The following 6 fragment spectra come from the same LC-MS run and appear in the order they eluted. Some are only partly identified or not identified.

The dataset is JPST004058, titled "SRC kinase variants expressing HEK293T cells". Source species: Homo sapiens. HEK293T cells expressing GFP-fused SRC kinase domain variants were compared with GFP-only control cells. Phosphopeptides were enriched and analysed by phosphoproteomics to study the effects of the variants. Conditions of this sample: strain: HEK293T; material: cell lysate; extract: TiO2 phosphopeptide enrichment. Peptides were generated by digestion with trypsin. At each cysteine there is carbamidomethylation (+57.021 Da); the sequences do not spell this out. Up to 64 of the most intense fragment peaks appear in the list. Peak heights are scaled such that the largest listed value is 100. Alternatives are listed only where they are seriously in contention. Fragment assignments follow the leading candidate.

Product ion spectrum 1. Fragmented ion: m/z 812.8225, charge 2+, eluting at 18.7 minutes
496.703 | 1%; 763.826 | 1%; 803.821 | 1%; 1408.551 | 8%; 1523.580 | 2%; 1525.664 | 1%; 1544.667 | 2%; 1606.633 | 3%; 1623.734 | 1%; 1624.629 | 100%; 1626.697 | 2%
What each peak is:
ion	m/z
y7++	496.703
y11	1408.551
y12 +D	1523.580
prec-H3PO4++	763.826
prec-H2O++	803.821
prec	1624.629
Candidates, best first:
#1 TDFGPDDDTY[Phospho]RSR | 65%
#2 TDFGPDDDTYRS[Phospho]R | 15%
#3 TDFGPDDDT[Phospho]YRSR | 5%
Measured neutral mass: 1623.630 Da

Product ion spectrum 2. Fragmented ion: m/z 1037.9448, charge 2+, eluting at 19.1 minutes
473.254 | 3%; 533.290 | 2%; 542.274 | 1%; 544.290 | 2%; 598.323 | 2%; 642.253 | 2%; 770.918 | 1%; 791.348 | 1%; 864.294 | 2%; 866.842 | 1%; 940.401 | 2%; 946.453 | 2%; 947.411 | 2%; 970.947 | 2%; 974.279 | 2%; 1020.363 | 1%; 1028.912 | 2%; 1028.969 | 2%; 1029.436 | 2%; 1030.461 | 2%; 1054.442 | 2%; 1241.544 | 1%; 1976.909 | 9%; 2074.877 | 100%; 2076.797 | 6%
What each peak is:
ion	m/z
y5	533.290
y11	1241.544
b4	473.254
b5-H3PO4	542.274
prec-NH3++	1029.436
prec	2074.877
Candidates, best first:
#1 IACKS[Phospho]PPPESVDT[Phospho]PTSTK | 45%
#2 IACKS[Phospho]PPPES[Phospho]VDTPTSTK | 10%
Measured neutral mass: 2073.875 Da

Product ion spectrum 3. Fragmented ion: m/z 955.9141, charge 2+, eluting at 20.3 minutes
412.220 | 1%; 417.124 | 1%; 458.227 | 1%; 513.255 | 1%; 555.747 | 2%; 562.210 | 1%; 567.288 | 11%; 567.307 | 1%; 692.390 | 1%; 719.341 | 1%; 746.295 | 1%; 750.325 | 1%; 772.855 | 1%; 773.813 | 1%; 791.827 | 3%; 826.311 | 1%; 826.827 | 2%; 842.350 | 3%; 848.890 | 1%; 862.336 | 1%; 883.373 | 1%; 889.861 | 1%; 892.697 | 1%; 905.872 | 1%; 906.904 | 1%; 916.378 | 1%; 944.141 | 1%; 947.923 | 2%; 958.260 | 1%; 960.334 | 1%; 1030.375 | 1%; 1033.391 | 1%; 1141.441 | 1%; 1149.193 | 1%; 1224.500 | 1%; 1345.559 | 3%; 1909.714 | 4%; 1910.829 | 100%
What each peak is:
ion	m/z
y5	567.288
y13++	791.827
y14++ +T	842.350
b4	458.227
b8	1030.375
prec	1910.829
Candidates, best first:
#1 NLTEQNSY[Phospho]SNIPHEGK | 65%
#2 NLTEQNS[Phospho]YSNIPHEGK | 15%
#3 NLTEQNSYS[Phospho]NIPHEGK | 5%
Measured neutral mass: 1909.814 Da

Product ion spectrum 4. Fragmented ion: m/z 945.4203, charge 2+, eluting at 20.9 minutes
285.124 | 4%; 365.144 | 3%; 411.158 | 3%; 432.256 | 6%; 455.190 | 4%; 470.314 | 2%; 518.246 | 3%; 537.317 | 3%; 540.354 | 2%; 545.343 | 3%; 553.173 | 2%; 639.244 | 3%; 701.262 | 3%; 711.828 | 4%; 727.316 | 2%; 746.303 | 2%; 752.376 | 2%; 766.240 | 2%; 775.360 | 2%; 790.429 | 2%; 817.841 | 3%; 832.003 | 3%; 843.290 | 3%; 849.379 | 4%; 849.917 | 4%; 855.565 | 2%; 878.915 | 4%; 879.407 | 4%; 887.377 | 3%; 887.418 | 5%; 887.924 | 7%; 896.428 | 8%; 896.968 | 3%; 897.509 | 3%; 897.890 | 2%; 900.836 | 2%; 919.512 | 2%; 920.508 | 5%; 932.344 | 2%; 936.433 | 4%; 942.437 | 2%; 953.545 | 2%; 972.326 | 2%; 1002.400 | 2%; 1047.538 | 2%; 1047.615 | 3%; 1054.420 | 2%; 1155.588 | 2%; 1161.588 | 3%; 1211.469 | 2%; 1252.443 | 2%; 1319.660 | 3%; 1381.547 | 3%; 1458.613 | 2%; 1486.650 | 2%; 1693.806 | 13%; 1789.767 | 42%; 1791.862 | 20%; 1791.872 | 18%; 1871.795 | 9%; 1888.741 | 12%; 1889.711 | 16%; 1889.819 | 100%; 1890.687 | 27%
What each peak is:
ion	m/z
y4	432.256
y5 +I	545.343
y8 +SSA	790.429
y10 +EQ	1047.538
y11 +N	1161.588
y13 +GT	1319.660
y14 +S[Phospho]	1486.650
b8	843.290
b9 +E	972.326
y16-H2O++	849.379
b3-H2O	285.124
b5-H2O	553.173
b10-H3PO4	1002.400
prec-H3PO4++	896.428
prec	1889.819
Candidates, best first:
#1 SSQTS[Phospho]GTNEQSSAIVSAR | 60%
#2 S[Phospho]SQTSGTNEQSSAIVSAR | 15%
#3 SSQT[Phospho]SGTNEQSSAIVSAR | 5%
#4 SS[Phospho]QTSGTNEQSSAIVSAR | 5%
Measured neutral mass: 1888.826 Da

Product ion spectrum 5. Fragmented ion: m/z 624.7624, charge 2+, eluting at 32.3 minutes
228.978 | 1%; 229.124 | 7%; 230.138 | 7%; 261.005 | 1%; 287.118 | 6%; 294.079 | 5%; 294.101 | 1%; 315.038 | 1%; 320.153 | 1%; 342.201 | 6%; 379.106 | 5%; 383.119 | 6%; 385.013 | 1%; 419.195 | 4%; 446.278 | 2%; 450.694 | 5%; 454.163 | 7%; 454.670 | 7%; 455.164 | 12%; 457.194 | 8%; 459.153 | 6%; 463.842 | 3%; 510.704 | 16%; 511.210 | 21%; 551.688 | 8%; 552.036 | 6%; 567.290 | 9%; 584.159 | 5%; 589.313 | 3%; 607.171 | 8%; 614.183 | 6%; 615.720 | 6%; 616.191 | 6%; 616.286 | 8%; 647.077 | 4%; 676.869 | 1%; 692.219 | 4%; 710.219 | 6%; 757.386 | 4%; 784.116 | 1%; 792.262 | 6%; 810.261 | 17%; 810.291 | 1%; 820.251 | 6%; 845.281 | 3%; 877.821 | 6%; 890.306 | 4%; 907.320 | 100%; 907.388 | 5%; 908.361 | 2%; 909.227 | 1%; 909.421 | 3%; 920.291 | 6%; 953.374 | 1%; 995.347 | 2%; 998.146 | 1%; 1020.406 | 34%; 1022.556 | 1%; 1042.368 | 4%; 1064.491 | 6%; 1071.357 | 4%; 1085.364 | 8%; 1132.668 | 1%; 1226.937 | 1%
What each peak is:
ion	m/z
y5	810.261
y6 +P	907.320
y6++	454.163
y7 +L	1020.406
y7++	510.704
b3 +VEL	342.201
y5-H2O	792.262
Candidates, best first:
#1 VELPTCMY[Phospho]R | 85%
Molecular formula: C50H82N13O18PS2
Precursor error: +1.8 ppm
Bond coverage: 3 of 8
Measured neutral mass: 1247.510 Da
Stretches of unproven order: V1-E2, T5-R9

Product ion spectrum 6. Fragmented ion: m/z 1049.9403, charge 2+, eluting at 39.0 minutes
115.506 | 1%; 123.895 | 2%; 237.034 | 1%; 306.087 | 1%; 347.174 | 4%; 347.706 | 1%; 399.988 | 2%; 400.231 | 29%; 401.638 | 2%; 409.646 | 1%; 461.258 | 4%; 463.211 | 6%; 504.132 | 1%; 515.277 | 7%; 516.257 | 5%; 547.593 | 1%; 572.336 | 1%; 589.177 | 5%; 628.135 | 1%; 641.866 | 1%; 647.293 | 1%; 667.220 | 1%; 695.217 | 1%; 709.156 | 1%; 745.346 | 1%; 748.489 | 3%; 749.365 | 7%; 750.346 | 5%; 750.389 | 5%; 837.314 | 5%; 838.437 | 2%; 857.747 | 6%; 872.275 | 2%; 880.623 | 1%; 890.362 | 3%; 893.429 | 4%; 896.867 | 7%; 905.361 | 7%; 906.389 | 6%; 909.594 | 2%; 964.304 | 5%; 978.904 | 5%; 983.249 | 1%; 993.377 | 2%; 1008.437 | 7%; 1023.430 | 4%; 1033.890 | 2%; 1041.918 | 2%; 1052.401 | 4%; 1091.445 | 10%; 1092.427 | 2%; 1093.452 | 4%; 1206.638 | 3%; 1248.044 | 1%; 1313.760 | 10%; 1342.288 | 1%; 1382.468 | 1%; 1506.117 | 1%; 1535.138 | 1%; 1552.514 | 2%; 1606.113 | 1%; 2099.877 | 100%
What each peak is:
ion	m/z
y3 +PQR	400.231
y6 +SFD	749.365
y8 +GS	893.429
y9 +D	1008.437
y16++	905.361
y17++ +F	978.904
b4	347.174
b10	1091.445
y16-NH3++	896.867
Candidates, best first:
#1 AAFGISDSY[Phospho]VDGSSFDPQR | 60%
#2 AAFGISDS[Phospho]YVDGSSFDPQR | 20%
#3 AAFGIS[Phospho]DSYVDGSSFDPQR | 10%
Measured neutral mass: 2097.866 Da